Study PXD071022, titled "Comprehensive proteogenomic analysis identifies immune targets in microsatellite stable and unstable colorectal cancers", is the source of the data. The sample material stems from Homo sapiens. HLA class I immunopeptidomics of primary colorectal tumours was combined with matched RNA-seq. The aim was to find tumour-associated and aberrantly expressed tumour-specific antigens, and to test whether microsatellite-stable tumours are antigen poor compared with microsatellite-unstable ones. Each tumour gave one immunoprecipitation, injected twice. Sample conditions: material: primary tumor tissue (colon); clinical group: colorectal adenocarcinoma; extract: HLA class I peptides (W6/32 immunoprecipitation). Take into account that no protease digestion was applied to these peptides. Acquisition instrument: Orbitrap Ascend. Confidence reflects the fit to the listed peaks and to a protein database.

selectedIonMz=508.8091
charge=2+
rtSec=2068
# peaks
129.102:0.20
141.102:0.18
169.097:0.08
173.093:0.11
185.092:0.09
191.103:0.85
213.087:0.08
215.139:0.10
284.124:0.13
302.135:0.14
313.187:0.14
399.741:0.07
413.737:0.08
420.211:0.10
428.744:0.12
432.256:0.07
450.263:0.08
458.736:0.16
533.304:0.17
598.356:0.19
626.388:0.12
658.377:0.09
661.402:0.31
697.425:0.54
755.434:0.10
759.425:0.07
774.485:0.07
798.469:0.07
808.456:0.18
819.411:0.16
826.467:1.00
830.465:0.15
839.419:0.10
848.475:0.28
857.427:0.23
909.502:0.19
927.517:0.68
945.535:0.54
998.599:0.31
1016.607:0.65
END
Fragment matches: y4+ = 432.256, y5+ +T = 533.304, y6+ +K = 661.402, y7+ +I = 774.485, a2+ = 215.139, p+ = 1016.607
Rank 1: ELIKTVASR
Est. probability: 0.90
Modifications: none; Formula: C44H81N13O14; Mass error: +1.0 ppm; Bonds covered: 4 of 8; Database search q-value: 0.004; Protein: Programmed cell death 6-interacting protein (PDCD6IP, Q8WUM4); Taxon: Homo sapiens; Observed mass: 1015.604 Da